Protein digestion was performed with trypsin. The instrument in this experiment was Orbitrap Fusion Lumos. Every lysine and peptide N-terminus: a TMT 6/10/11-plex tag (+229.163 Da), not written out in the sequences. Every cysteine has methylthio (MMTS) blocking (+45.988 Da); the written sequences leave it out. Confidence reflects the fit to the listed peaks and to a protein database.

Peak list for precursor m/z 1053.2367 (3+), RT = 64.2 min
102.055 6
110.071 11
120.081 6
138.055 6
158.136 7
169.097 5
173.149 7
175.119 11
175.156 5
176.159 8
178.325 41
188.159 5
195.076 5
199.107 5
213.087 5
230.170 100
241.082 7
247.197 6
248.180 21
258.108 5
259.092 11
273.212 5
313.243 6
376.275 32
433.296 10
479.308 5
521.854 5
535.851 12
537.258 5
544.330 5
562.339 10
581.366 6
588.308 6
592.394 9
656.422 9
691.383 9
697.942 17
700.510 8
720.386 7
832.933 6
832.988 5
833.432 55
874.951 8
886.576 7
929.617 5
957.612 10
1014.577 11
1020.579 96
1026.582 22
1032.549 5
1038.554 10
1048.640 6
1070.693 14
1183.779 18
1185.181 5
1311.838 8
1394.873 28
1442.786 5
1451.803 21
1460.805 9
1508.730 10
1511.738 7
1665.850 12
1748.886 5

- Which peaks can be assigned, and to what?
  y(1) at 376.275, y(2) at 433.296, y(3) at 562.339, y(4) at 691.383, y(5) at 1048.640, y(6)(2+) at 581.366, y(8)(2+) at 720.386, y(10) at 1665.850, y(10)(2+) at 833.432, b(2) at 700.510, b(4) at 886.576, b(5) at 957.612, b(5)(2+) at 479.308, b(6) at 1070.693, b(6)(2+) at 535.851, b(7) at 1183.779, b(7)(2+) at 592.394, b(8) at 1311.838, b(8)(2+) at 656.422, y(3)-H2O at 544.330, y(11)-H3PO4 at 1748.886, y(11)-H3PO4(2+) at 874.951, b(9)-H3PO4 at 1394.873, b(9)-H3PO4(2+) at 697.942, b(15)-H3PO4(2+) at 1185.181, a(5) at 929.617, precursor-H3PO4(3+) at 1020.579, internal-EE-H2O at 241.082, internal-GEA at 258.108, internal-EE at 259.092, immonium E at 102.055, whole tag at 230.170

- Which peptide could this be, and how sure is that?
  LKGEALLQT[Phospho]PECEIKEEGK
Match confidence: 99%
Not ruled out: n/a